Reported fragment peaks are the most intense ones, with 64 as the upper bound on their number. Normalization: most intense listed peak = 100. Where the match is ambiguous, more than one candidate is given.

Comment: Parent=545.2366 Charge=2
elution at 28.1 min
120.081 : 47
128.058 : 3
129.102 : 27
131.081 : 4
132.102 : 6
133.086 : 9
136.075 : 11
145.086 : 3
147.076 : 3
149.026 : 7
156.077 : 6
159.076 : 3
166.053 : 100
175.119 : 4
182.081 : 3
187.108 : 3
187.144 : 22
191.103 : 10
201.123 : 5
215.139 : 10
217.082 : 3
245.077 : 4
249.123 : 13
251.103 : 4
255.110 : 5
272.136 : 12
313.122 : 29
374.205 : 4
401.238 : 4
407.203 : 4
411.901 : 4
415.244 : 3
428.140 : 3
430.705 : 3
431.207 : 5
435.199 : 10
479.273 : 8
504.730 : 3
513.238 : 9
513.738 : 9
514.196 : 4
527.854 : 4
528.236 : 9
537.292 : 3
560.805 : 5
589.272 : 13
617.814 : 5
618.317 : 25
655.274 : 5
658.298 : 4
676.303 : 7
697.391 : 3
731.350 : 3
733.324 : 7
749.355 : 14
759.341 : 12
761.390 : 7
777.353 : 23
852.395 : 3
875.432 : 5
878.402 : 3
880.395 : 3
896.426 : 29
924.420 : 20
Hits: {"DRYPGSTFM(+15.99)": 0.99}
PTMs: oxidation on M9 | Molecular formula: C47H68N12O16S | Precursor mass error: -1.0 ppm | Intensity explained: 59% | Cleavages seen: 6 of 8 | Protein match: ATP-citrate synthase (ACLY, P53396) | Protein positions: 690-698 | Residues the ladder does not order: D1-R2, P4-G5
Assigned peaks:
166.053: y1
120.081: immonium F
313.122: y2
896.426: a8
777.353: b7
924.420: b8
749.355: a7
589.272: b5
249.123: y2-CH4SO
272.136: b2
759.341: b7-H2O
136.075: immonium Y
435.199: b3
513.738: precursor-CH4SO++ isotope
513.238: precursor-CH4SO++
676.303: b6
255.110: b2-NH3
655.274: y6
658.298: b6-H2O
407.203: a3

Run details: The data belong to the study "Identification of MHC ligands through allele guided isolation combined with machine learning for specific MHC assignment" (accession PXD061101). The sample derives from Homo sapiens. Recorded for this sample: strain: LP-1; material: cell line MHC class I immunopeptides; extract: 35% acetonitrile C18 elution. The peptides under study were measured in the absence of a protease digestion step. The instrument was Q Exactive, and the fragmentation method was HCD.